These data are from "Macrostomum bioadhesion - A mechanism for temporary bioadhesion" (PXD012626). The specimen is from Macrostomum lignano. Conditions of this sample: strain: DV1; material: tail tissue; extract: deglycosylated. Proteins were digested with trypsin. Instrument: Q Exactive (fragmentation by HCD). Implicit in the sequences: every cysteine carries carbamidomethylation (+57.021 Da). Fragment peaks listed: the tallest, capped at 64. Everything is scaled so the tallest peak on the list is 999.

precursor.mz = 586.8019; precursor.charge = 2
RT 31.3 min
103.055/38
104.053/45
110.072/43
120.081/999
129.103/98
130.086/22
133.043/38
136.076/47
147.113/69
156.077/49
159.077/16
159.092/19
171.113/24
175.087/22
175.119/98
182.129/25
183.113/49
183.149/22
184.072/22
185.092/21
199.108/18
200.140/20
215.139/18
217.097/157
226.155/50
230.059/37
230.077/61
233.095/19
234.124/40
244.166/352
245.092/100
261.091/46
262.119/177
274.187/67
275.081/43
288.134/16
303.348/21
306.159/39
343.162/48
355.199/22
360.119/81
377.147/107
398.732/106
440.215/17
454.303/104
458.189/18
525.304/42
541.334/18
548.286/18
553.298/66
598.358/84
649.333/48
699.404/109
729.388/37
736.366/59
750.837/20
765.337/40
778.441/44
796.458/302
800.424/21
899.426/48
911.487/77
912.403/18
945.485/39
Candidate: FNDPTGSPLPK (confidence 0.99)
Intensity explained: 70%
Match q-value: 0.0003
Species: Macrostomum lignano
Neutral mass: 1171.589 Da
Fragment matches:
  120.081 imm F
  129.103 y1-18
  130.086 y1-17
  147.113 y1
  159.077 internal TG
  171.113 internal PT-28
  185.092 internal SP
  199.108 internal PT
  226.155 y2-18
  230.077 internal ND
  234.124 a2
  244.166 y2
  245.092 b2-17
  262.119 b2
  343.162 internal PTGS
  355.199 internal GSPL
  360.119 b3-17
  377.147 b3
  398.732 y8^2
  440.215 internal PTGSP
  454.303 y4
  541.334 y5
  553.298 internal PTGSPL
  598.358 y6
  699.404 y7
  778.441 y8-18
  796.458 y8
  911.487 y9
  912.403 b9-17